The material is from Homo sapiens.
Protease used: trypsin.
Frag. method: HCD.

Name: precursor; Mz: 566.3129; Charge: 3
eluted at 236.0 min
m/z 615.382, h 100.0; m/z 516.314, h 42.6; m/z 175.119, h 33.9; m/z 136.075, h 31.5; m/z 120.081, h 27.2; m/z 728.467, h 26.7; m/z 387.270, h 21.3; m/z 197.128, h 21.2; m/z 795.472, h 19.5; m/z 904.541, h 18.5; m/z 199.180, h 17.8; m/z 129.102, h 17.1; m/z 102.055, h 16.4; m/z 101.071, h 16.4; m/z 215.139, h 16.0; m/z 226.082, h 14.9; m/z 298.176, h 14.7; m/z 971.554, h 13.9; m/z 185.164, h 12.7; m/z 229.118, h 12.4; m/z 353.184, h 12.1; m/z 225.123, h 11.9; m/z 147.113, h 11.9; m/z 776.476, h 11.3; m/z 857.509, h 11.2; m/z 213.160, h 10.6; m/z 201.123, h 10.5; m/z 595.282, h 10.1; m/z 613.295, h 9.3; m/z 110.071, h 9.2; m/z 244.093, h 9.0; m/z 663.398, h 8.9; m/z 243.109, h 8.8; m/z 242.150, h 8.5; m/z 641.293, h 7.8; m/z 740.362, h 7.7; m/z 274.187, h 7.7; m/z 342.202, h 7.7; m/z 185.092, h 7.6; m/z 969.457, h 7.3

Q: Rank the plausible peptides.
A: ELQNQLNEIVELVR
Estimated probability: 99%
Alternative assignments: nothing close

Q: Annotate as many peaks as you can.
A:
m/z 101.071: imm. Q
m/z 102.055: a1
m/z 175.119: y1
m/z 185.164: int. IV-28
m/z 201.123: int. VE-28
m/z 213.160: int. IV
m/z 215.139: a2
m/z 225.123: b2-18
m/z 226.082: int. NE-18
m/z 229.118: int. VE
m/z 242.150: int. LQ
m/z 243.109: int. QN
m/z 244.093: int. NE
m/z 274.187: y2
m/z 342.202: int. EIV
m/z 353.184: b3-18
m/z 387.270: y3
m/z 516.314: y4
m/z 595.282: b5-18
m/z 613.295: b5
m/z 615.382: y5
m/z 728.467: y6
m/z 857.509: y7
m/z 969.457: b8
m/z 971.554: y8

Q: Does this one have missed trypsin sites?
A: Missed cleavages: none.

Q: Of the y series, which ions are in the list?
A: y1, y2, y3, y4, y5, y6, y7 and y8.

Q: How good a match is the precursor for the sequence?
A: Using the theoretical m/z of 566.3125, one obtains an error of +0.8 ppm.

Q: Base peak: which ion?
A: It is y5 at m/z 615.382: the last 5 residues (VELVR), charge 1+.